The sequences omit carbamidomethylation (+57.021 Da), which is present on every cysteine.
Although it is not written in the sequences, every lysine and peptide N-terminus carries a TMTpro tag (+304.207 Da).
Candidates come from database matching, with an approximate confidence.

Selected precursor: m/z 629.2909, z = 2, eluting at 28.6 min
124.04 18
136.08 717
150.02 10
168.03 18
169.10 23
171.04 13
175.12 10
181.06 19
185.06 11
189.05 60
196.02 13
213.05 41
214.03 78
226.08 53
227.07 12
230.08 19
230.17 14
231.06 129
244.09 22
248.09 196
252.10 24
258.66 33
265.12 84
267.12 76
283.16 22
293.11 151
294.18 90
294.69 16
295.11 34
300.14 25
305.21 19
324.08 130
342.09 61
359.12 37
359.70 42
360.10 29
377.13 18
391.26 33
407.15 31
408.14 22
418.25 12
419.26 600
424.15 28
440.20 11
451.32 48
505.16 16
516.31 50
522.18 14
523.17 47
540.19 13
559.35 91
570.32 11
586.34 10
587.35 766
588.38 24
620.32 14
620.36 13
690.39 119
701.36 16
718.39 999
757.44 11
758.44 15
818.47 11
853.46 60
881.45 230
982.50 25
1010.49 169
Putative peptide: NPAMYEND, confident, 99%
Mods: only the fixed ones; Chemical formula: C47[13C]7H81N11[15N]2O19S; Monoisotopic mass: 1256.5668 Da; Precursor error: +0.4 ppm; Matched intensity: 84%; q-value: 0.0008; Source protein: Cytochrome b-c1 complex subunit 8 (Uqcrq, Q9CQ69); Organism: Mus musculus; Cleavage: one end was not made by the enzyme
Ions assigned: 248.09 (y2 +ND) | 377.13 (y3 +E) | 540.19 (y4 +Y) | 419.26 (b1 +N) | 516.31 (b2 +P) | 587.35 (b3 +A) | 718.39 (b4 +M) | 881.45 (b5 +Y) | 1010.49 (b6 +E) | 230.08 (y2-H2O) | 231.06 (y2-NH3) | 359.12 (y3-H2O) | 360.10 (y3-NH3) | 522.18 (y4-H2O) | 523.17 (y4-NH3) | 570.32 (b3-NH3) | 701.36 (b4-NH3) | 391.26 (a1) | 559.35 (a3) | 690.39 (a4) | 853.46 (a5) | 982.50 (a6) | 169.10 (internal PA) | 226.08 (internal EN-H2O) | 244.09 (internal EN) | 265.12 (internal YE-CO) | 267.12 (internal MY-CO) | 293.11 (internal YE) | 295.11 (internal MY) | 300.14 (internal PAM) | 407.15 (internal YEN) | 424.15 (internal MYE) | 136.08 (imm(Y)) | 305.21 (whole tag)

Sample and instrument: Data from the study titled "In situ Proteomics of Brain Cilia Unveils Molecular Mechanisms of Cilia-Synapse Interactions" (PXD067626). Biological source: Mus musculus. The digestion used trypsin. Peptide fragmentation: HCD.